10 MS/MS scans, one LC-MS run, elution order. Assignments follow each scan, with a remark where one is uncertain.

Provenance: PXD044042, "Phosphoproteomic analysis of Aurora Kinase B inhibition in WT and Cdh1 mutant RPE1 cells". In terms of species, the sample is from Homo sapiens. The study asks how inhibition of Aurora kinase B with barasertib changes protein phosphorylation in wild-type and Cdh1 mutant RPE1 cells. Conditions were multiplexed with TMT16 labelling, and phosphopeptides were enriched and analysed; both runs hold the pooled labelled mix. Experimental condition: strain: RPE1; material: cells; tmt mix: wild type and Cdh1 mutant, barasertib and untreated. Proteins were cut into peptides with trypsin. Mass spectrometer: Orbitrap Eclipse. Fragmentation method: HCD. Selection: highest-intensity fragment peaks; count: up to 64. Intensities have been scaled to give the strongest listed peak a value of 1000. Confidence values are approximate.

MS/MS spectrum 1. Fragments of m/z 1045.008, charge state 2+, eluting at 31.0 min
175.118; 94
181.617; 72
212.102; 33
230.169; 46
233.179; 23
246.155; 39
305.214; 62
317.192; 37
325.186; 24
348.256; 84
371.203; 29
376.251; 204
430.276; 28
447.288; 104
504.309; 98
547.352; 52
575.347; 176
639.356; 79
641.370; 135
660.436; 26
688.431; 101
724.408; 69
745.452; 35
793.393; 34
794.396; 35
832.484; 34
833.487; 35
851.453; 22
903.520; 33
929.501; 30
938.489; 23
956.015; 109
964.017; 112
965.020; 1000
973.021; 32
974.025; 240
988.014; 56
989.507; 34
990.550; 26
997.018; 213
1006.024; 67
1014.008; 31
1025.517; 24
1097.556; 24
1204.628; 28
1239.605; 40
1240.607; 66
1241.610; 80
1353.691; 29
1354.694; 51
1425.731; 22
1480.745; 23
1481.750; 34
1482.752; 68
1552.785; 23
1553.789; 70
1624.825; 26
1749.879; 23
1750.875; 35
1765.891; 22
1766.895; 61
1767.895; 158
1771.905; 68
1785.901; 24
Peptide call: [+304.2071]-AAGALGSASS[+79.9663]GSM[+15.9949]PNLAAR
How sure: 0.50
Alternative assignments: [+304.2071]-AAGALGSASSGS[+79.9663]M[+15.9949]PNLAAR, probability 0.40
Fragment assignments (best match): [(175.118, "y1"), (246.155, "y2"), (305.214, "tag ion"), (317.192, "y3"), (325.186, "int(PNL)"), (348.256, "a1"), (376.251, "b1"), (430.276, "y4"), (447.288, "b2"), (504.309, "b3"), (547.352, "a4"), (575.347, "b4"), (641.370, "y6"), (660.436, "a5"), (688.431, "b5"), (724.408, "y7-CH4SO"), (745.452, "b6"), (832.484, "b7"), (833.487, "b7 iso1"), (903.520, "b8"), (990.550, "b9")]

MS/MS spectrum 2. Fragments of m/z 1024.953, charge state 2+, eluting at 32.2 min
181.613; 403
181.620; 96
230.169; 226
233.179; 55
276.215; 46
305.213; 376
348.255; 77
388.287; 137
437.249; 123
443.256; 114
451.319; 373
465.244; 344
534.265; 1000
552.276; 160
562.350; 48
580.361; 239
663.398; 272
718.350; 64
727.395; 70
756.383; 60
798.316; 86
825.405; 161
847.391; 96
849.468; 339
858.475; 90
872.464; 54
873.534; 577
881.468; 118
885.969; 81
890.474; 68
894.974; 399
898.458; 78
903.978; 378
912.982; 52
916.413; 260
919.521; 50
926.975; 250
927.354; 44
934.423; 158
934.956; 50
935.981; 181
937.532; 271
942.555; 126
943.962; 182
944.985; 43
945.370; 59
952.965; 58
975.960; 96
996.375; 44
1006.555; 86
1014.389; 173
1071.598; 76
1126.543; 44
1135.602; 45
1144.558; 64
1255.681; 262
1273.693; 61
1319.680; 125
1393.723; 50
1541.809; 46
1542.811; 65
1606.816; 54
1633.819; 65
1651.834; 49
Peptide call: [+304.2071]-C[+57.0215]S[+79.9663]PSES[+79.9663]PLM[+15.9949]EK[+304.2071]
How sure: 0.95
Modifications: a TMTpro tag on the N-terminus, carbamidomethylation on C1, phosphorylation on S2, phosphorylation on S6, oxidation on M9 and a TMTpro tag on K11
Calculated monoisotopic mass: 2047.8894 Da
Fragment assignments: [(305.213, "tag ion"), (437.249, "a1"), (451.319, "y1"), (465.244, "b1"), (534.265, "b2-H3PO4"), (562.350, "y2-H2O"), (580.361, "y2"), (663.398, "y3-CH4SO"), (718.350, "b4-H3PO4"), (727.395, "y3"), (798.316, "b4-H2O"), (847.391, "b5-H3PO4"), (873.534, "y5-CH4SO"), (919.521, "y5-H2O"), (927.354, "b5-H2O"), (937.532, "y5"), (945.370, "b5"), (975.960, "prec-H3PO4++"), (1006.555, "y6-H3PO4"), (1014.389, "b6-H3PO4"), (1135.602, "y7-H3PO4"), (1319.680, "y9-H3PO4")]

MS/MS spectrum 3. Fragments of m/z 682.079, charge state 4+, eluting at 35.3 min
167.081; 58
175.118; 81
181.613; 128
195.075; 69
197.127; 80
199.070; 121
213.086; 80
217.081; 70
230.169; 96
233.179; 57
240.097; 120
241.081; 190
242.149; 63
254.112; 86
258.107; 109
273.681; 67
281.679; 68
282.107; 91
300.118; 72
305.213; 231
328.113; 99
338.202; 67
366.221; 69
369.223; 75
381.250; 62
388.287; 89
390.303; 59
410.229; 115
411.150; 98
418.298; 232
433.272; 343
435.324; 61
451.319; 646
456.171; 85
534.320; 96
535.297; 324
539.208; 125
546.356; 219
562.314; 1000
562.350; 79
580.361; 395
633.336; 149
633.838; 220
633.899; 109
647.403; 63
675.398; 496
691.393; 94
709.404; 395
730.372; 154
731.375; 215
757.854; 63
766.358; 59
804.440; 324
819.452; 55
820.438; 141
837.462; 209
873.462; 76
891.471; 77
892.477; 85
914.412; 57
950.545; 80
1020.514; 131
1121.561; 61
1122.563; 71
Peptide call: [+304.2071]-QEIESETTS[+79.9663]EEQIQEEK[+304.2071]
How sure: 0.65
Alternative assignments: [+304.2071]-QEIESETT[+79.9663]SEEQIQEEK[+304.2071], probability 0.30
Fragment assignments (best match): [(199.070, "int(ES-H2O)"), (217.081, "int(ES)"), (240.097, "int(EQ-H2O)"), (242.149, "int(QI)"), (258.107, "int(EQ)"), (281.679, "y2-H2O++"), (305.213, "tag ion"), (410.229, "y4-H2O++"), (433.272, "b1"), (451.319, "y1"), (534.320, "a2"), (562.314, "b2"), (562.350, "y2-H2O"), (580.361, "y2"), (647.403, "a3"), (675.398, "b3"), (691.393, "y3-H2O"), (709.404, "y3"), (804.440, "b4"), (819.452, "y4-H2O"), (820.438, "y4-NH3"), (837.462, "y4"), (873.462, "b5-H2O"), (891.471, "b5"), (892.477, "b5 iso1"), (950.545, "y5"), (1020.514, "b6"), (1121.561, "b7"), (1122.563, "b7 iso1")]

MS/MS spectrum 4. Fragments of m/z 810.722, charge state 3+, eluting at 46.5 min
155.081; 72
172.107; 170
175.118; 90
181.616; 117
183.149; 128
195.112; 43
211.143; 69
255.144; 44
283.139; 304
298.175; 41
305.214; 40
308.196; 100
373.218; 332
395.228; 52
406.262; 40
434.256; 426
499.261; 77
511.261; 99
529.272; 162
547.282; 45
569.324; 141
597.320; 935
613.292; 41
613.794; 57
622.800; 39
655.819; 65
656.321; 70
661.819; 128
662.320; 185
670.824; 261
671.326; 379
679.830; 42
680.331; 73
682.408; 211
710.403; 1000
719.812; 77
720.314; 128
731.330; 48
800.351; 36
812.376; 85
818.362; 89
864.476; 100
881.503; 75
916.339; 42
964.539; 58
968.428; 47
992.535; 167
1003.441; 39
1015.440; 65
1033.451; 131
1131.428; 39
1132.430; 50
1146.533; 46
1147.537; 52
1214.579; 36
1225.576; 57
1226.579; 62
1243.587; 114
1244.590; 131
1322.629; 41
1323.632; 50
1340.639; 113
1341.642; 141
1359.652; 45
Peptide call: [+304.2071]-EYIPGQPPLSQSS[+79.9663]DSSPTR
How sure: 0.55
Alternative assignments: [+304.2071]-EYIPGQPPLSQSSDSS[+79.9663]PTR, probability 0.30; [+304.2071]-EYIPGQPPLSQS[+79.9663]SDSSPTR, probability 0.10; [+304.2071]-EYIPGQPPLSQSSDS[+79.9663]SPTR, probability 0.05
Fragment assignments (best match): [(155.081, "int(PG)"), (175.118, "y1"), (183.149, "int(IP-CO)"), (195.112, "int(PP)"), (211.143, "int(IP)"), (283.139, "int(PGQ)"), (298.175, "int(PLS)"), (305.214, "tag ion"), (308.196, "int(PPL)"), (373.218, "y3"), (395.228, "int(PPLS)"), (406.262, "a1"), (434.256, "b1"), (529.272, "y5-H2O"), (547.282, "y5"), (569.324, "a2"), (597.320, "b2"), (670.824, "y13-H3PO4++"), (671.326, "y13-H3PO4++ iso1"), (682.408, "a3"), (710.403, "b3"), (719.812, "y13++"), (720.314, "y13++ iso1"), (731.330, "y7-H3PO4"), (818.362, "y8-H3PO4"), (864.476, "b5"), (916.339, "y8"), (964.539, "a6"), (992.535, "b6"), (1033.451, "y10-H3PO4"), (1131.428, "y10"), (1132.430, "y10 iso1"), (1146.533, "y11-H3PO4"), (1147.537, "y11-H3PO4 iso1"), (1243.587, "y12-H3PO4"), (1244.590, "y12-H3PO4 iso1"), (1340.639, "y13-H3PO4"), (1341.642, "y13-H3PO4 iso1")]

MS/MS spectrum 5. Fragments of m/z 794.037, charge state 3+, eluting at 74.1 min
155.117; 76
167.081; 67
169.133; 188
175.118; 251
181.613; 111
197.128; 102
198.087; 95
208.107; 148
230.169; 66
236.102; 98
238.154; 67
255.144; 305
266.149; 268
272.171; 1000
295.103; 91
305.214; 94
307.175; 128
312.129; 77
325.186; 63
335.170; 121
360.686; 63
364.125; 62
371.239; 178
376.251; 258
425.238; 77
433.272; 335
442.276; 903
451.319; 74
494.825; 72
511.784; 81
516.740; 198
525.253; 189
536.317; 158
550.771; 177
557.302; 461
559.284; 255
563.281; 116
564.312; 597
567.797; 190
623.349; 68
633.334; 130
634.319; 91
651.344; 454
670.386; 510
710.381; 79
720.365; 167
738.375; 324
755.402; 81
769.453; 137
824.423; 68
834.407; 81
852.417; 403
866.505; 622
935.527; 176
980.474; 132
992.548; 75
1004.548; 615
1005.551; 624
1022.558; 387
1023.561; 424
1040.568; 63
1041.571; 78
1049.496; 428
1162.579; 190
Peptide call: [+304.2071]-AGMSSNQS[+79.9663]ISS[+79.9663]PVLDAVPR
How sure: 0.98
Modifications: a TMTpro tag on the N-terminus, phosphorylation on S8 and phosphorylation on S11
Calculated monoisotopic mass: 2379.0867 Da
Fragment assignments: [(169.133, "int(PV-CO)"), (175.118, "y1"), (197.128, "int(PV)"), (255.144, "y2-NH3"), (272.171, "y2"), (305.214, "tag ion"), (364.125, "int(S[+79.9663]PV)"), (371.239, "y3"), (376.251, "b1"), (425.238, "int(PVLD)"), (433.272, "b2"), (442.276, "y4"), (511.784, "y10-H3PO4++"), (536.317, "a3"), (557.302, "y5"), (564.312, "b3"), (623.349, "a4"), (633.334, "b4-H2O"), (651.344, "b4"), (670.386, "y6"), (710.381, "a5"), (720.365, "b5-H2O"), (738.375, "b5"), (769.453, "y7"), (824.423, "a6"), (834.407, "b6-H2O"), (852.417, "b6"), (866.505, "y8"), (935.527, "y9-H3PO4"), (980.474, "b7"), (1022.558, "y10-H3PO4"), (1023.561, "y10-H3PO4 iso1"), (1049.496, "b8-H3PO4"), (1162.579, "b9-H3PO4")]

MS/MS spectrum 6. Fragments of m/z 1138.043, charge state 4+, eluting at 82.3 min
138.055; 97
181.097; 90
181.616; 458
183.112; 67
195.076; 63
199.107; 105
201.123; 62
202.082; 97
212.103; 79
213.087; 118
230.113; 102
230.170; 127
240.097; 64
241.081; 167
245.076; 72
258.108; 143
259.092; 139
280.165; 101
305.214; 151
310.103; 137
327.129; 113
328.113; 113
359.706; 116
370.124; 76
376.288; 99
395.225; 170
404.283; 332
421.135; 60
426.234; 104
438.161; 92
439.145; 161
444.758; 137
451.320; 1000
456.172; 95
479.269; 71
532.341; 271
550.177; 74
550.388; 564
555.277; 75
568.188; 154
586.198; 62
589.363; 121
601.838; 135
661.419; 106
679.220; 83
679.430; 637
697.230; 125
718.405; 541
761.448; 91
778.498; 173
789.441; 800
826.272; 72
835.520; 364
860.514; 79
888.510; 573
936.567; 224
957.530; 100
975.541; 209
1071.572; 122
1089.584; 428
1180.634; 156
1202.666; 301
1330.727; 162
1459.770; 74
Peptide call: [+304.2071]-VQGEAVSNIQENTQT[+79.9663]PTVQEESEEEEVDETGVEVK[+304.2071]
How sure: 0.50
Alternative assignments: [+304.2071]-VQGEAVSNIQENTQTPTVQEES[+79.9663]EEEEVDETGVEVK[+304.2071], probability 0.20; [+304.2071]-VQGEAVSNIQENT[+79.9663]QTPTVQEESEEEEVDETGVEVK[+304.2071], probability 0.15; [+304.2071]-VQGEAVSNIQENTQTPT[+79.9663]VQEESEEEEVDETGVEVK[+304.2071], probability 0.10
Fragment assignments (best match): [(181.097, "int(PT-H2O)"), (183.112, "int(TV-H2O)"), (199.107, "int(PT)"), (201.123, "int(TV)"), (202.082, "int(SN)"), (212.103, "int(TQ-H2O)"), (230.113, "int(TQ)"), (240.097, "int(QE-H2O)"), (241.081, "int(EE-H2O)"), (245.076, "int(DE)"), (258.108, "int(QE)"), (259.092, "int(EE)"), (305.214, "tag ion"), (376.288, "a1"), (404.283, "b1"), (426.234, "int(PTVQ)"), (451.320, "y1"), (532.341, "b2"), (550.388, "y2"), (555.277, "int(PTVQE)"), (589.363, "b3"), (661.419, "y3-H2O"), (679.430, "y3"), (718.405, "b4"), (761.448, "a5"), (778.498, "y4"), (789.441, "b5"), (835.520, "y5"), (860.514, "a6"), (888.510, "b6"), (936.567, "y6"), (957.530, "b7-H2O"), (975.541, "b7"), (1071.572, "b8-H2O"), (1089.584, "b8"), (1180.634, "y8"), (1202.666, "b9"), (1330.727, "b10"), (1459.770, "b11")]

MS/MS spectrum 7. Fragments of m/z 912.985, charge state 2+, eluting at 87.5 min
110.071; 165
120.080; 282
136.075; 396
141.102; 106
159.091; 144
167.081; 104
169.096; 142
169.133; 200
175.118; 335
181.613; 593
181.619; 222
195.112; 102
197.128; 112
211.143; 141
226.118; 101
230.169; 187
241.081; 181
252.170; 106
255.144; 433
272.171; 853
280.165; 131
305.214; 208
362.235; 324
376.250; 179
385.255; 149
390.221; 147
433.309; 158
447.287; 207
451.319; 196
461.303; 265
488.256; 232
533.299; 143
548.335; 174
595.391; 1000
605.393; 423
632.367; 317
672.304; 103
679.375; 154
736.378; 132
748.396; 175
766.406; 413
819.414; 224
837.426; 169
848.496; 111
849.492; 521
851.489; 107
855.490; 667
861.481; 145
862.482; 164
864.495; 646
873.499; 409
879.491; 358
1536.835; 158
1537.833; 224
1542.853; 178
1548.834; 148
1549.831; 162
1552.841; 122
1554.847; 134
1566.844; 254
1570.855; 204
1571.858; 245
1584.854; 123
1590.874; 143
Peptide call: [+304.2071]-GVSMSLPSS[+79.9663]PLLPR
How sure: 0.80
Alternative assignments: [+304.2071]-GVSMSLPS[+79.9663]SPLLPR, probability 0.20
Fragment assignments (best match): [(175.118, "y1"), (255.144, "y2-NH3"), (272.171, "y2"), (305.214, "tag ion"), (362.235, "b1"), (385.255, "y3"), (433.309, "a2"), (461.303, "b2"), (548.335, "b3"), (595.391, "y5"), (679.375, "b4"), (748.396, "b5-H2O"), (766.406, "b5"), (848.496, "y8-H3PO4"), (861.481, "b6-H2O"), (879.491, "b6")]

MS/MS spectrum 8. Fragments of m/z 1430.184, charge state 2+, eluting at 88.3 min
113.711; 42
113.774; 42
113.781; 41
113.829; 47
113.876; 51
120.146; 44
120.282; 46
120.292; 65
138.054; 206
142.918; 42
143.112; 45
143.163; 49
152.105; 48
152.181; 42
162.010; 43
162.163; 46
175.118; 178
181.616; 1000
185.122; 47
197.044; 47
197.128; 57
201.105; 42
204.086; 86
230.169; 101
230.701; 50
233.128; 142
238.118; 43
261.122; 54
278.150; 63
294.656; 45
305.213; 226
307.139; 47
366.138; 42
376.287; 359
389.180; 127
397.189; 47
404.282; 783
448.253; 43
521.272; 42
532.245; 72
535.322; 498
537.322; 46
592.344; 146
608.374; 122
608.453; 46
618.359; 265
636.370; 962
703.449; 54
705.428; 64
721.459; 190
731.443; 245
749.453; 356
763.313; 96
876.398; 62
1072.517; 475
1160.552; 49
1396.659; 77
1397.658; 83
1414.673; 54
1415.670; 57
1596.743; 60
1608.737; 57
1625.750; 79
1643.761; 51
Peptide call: [+304.2071]-VMTIPYQPMPASS[+79.9663]PVIC[+57.0215]AGGQDR
How sure: 0.50
Alternative assignments: [+304.2071]-VMTIPY[+79.9663]QPMPASSPVIC[+57.0215]AGGQDR, probability 0.35; [+304.2071]-VMTIPYQPMPAS[+79.9663]SPVIC[+57.0215]AGGQDR, probability 0.05
Fragment assignments (best match): [(175.118, "y1"), (197.128, "int(PV)"), (233.128, "int(PY-CO)"), (261.122, "int(PY)"), (305.213, "tag ion"), (376.287, "a1"), (389.180, "int(PYQ)"), (397.189, "int(PMPA)"), (404.282, "b1"), (532.245, "y5"), (535.322, "b2"), (608.374, "a3"), (618.359, "b3-H2O"), (636.370, "b3"), (721.459, "a4"), (731.443, "b4-H2O"), (749.453, "b4"), (763.313, "y7"), (876.398, "y8"), (1072.517, "y10"), (1396.659, "y14-H3PO4"), (1397.658, "y14-H3PO4 iso1")]

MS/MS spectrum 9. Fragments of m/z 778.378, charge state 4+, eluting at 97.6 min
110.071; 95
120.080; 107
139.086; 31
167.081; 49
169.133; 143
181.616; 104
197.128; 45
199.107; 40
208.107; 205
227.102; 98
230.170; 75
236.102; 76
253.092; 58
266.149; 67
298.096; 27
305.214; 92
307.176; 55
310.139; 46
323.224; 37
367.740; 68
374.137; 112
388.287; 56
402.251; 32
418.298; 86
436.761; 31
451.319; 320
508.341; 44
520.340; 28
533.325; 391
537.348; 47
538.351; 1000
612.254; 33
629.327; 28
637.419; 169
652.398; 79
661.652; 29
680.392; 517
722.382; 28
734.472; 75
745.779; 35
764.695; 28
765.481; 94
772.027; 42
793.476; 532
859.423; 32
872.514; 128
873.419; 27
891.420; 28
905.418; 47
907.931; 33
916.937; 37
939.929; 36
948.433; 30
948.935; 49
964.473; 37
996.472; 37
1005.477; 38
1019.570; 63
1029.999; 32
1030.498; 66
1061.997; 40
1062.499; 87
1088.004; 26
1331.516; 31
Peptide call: [+304.2071]-LDFLPEM[+15.9949]MVDHC[+57.0215]SLNSS[+79.9663]PVSK[+304.2071]
How sure: 0.90
Modifications: a TMTpro tag on the N-terminus, oxidation on M7, carbamidomethylation on C12, phosphorylation on S17 and a TMTpro tag on K21
Calculated monoisotopic mass: 3109.4821 Da
Fragment assignments: [(110.071, "H immonium"), (120.080, "F immonium"), (169.133, "int(PV-CO)"), (197.128, "int(PV)"), (199.107, "int(PE-CO)"), (227.102, "int(PE)"), (253.092, "int(DH)"), (298.096, "int(HC[+57.0215])"), (305.214, "tag ion"), (367.740, "y4++"), (374.137, "int(PEM[+15.9949])"), (402.251, "y5-H3PO4++"), (418.298, "b1"), (451.319, "y1"), (520.340, "y2-H2O"), (533.325, "b2"), (538.351, "y2"), (637.419, "y3"), (652.398, "a3"), (680.392, "b3"), (734.472, "y4"), (765.481, "a4"), (793.476, "b4"), (872.514, "b5-H2O"), (948.433, "b13++"), (948.935, "b13++ iso1"), (1019.570, "b6"), (1061.997, "b15++"), (1062.499, "b15++ iso1")]

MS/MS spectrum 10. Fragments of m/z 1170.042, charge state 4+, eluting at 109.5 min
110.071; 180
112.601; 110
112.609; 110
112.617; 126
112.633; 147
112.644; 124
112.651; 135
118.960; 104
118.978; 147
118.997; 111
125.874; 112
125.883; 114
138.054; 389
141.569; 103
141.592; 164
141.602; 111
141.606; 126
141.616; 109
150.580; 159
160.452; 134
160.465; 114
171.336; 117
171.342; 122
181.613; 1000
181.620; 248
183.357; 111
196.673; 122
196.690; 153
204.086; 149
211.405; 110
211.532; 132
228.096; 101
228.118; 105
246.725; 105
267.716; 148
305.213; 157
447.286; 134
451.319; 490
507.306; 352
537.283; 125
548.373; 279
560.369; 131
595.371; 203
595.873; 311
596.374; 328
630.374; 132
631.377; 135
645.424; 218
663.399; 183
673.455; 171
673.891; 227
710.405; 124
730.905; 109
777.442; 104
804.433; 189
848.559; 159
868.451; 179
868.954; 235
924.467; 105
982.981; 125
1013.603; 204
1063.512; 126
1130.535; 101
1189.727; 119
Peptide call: [+304.2071]-NRPLLDFVSMEELNDM[+15.9949]DDYDS[+79.9663]EDDNDWRPTVVK[+304.2071]
How sure: 0.30
Alternative assignments: [+304.2071]-NRPLLDFVSMEELNDM[+15.9949]DDY[+79.9663]DSEDDNDWRPTVVK[+304.2071], probability 0.25
Fragment assignments (best match): [(305.213, "tag ion"), (451.319, "y1"), (507.306, "b6++"), (595.371, "y7++"), (630.374, "b8++"), (673.891, "b9++"), (868.451, "b12++"), (868.954, "b12++ iso1"), (1013.603, "b6"), (1189.727, "y7")]